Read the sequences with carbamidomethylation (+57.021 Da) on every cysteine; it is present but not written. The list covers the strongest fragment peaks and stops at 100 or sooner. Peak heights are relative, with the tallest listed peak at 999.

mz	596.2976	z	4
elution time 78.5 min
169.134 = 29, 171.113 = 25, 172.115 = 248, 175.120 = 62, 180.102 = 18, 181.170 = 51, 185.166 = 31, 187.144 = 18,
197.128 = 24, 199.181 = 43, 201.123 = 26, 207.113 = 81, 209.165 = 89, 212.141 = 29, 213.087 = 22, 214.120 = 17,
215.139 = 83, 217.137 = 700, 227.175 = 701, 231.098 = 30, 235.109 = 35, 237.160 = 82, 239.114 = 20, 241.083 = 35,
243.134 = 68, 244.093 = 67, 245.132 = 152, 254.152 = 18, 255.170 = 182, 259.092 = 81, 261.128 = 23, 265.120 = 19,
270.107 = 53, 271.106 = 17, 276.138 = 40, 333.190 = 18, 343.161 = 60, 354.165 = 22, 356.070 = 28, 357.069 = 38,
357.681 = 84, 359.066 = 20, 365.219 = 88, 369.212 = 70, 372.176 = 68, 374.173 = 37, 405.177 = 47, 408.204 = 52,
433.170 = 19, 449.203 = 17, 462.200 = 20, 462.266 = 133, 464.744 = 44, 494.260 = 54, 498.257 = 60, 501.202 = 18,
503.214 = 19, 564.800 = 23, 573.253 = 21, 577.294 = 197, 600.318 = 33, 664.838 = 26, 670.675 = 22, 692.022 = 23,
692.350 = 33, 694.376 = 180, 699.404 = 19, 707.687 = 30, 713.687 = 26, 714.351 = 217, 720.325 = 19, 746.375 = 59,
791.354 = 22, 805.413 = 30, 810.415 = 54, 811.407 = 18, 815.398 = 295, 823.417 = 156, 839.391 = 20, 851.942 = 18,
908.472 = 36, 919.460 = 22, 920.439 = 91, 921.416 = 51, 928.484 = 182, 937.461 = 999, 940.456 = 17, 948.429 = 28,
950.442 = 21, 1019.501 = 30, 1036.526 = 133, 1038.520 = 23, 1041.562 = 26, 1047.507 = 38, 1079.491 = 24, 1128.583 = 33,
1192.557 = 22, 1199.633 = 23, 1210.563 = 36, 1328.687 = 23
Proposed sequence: MLEEIM[Oxidation]KYEASILTHDSSIR
Conf.: almost certain
Molecular formula: C102H168N26O35S2
Monoisotopic mass: 2381.1607 Da
Precursor mass error: +0.3 ppm
Bond coverage: 15 of 19
Order not shown by the fragments: M1-L2, I5-M6, S17-I19
Peak assignments:
- 217.137: a2
- 815.398: y7
- 714.351: y6
- 577.294: y5
- 928.484: y8
- 245.132: b2
- 462.266: y4
- 357.681: y6^2
- 372.176: internal LEE
- 175.120: y1
- 746.375: y13^2
- 810.415: y14^2
- 408.204: y7^2
- 464.744: y8^2
- 374.173: b3
- 600.318: y11^2
- 1128.583: y10
- 1041.562: y9
- 664.838: y12^2
- 1328.687: y12
- 1199.633: y11
- 564.800: y10^2
- 354.165: internal LEE-H2O
- 503.214: b4

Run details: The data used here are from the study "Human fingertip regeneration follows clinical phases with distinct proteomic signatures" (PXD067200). The origin of the sample is Homo sapiens. Sample conditions: material: wound fluid; clinical group: fingertip amputation wound; treatment: silicone finger cap. Protease for the digest: trypsin. Measured on Q Exactive HF.